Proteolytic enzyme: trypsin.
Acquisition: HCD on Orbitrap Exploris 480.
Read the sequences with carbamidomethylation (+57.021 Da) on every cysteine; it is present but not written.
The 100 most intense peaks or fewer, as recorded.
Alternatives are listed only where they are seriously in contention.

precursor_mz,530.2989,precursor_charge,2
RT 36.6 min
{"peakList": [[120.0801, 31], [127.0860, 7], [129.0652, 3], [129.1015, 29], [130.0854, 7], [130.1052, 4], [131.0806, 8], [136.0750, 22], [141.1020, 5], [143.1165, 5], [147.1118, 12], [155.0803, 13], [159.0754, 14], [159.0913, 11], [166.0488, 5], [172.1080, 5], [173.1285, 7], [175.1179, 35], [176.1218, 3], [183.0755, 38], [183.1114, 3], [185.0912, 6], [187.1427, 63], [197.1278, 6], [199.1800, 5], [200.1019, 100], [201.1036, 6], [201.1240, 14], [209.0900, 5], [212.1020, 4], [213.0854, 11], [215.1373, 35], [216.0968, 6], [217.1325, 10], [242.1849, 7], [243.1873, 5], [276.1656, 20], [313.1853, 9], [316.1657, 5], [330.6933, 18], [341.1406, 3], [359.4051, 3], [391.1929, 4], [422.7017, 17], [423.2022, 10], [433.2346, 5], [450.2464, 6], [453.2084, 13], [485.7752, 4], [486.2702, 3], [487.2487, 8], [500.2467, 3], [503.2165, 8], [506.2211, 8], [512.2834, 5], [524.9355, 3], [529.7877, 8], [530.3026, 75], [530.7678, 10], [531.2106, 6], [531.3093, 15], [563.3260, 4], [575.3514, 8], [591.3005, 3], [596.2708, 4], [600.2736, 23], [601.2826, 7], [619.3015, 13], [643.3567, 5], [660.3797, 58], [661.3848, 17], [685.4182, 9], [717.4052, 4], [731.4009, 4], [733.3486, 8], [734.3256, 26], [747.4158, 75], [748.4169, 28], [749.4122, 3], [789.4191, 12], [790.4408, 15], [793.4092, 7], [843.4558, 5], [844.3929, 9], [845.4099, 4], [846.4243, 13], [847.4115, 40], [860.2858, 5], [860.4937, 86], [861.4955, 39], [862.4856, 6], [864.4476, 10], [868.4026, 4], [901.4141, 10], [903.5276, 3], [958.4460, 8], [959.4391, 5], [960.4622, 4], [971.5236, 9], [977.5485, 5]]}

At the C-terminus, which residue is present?
It is arginine (R).

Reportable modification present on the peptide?
None to report.

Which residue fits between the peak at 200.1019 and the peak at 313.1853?
A residue mass of 113.0841, that of leucine or isoleucine (L/I), matches the observed gap of 113.0834.

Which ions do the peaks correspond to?
- y1, 175.1179
- y3, 450.2464
- y4, 563.3260
- y5, 660.3797
- y5(2+), 330.6933
- y6, 747.4158
- y7, 860.4937
- b2, 200.1019
- b3, 313.1853
- y5-NH3, 643.3567
- y8-NH3, 971.5236
- y8-H2O(2+), 485.7752
- y8-NH3(2+), 486.2702
- b2-NH3, 183.0755
- a2, 172.1080
- IS-CO internal, 173.1285
- IS-H2O internal, 183.1114
- SP internal, 185.0912
- IS internal, 201.1240
- Imm-F, 120.0801
- y1 M+1, 176.1218
- b2 M+1, 201.1036
- y5 M+1, 661.3848
- y6 M+1, 748.4169
- y7 M+1, 861.4955

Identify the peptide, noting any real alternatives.
AQISPLFQR
How sure: 99%

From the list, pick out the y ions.
y1, y3, y4, y5, y6 and y7.